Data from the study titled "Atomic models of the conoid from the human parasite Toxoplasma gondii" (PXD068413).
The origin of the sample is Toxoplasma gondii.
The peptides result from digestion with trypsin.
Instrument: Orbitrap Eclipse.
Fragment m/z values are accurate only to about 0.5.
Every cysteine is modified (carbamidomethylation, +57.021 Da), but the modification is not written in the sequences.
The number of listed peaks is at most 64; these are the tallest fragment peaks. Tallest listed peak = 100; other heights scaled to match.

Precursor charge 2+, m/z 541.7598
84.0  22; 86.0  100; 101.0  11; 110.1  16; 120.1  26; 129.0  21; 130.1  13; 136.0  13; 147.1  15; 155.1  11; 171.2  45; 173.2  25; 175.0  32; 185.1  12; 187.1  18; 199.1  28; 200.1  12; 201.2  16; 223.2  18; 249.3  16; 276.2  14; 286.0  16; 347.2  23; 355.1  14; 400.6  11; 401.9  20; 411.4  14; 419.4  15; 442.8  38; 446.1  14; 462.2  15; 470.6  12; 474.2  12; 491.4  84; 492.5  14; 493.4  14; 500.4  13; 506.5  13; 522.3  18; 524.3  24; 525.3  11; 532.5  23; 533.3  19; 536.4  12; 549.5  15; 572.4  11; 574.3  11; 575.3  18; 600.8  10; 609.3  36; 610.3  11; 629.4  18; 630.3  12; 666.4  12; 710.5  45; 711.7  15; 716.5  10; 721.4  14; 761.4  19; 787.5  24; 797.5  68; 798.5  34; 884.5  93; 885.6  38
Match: GDLSTFDATR - very high, 99%
Modified residues: none; Elemental formula: C45H71N13O18; Calculated monoisotopic mass: 1081.5040 Da; Bonds covered: 8 of 9; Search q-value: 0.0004; Protein's organism: Toxoplasma gondii; Measured neutral mass: 1081.505 Da
Peak identities:
immonium L/I: 86.0
immonium F: 120.1
b2-H2O: 155.1
b2: 173.2
y1: 175.0
y2: 276.2
b3: 286.0
y3: 347.2
y4: 462.2
b5: 474.2
y5: 609.3
y5 isotope: 610.3
y6: 710.5
y7: 797.5
y7 isotope: 798.5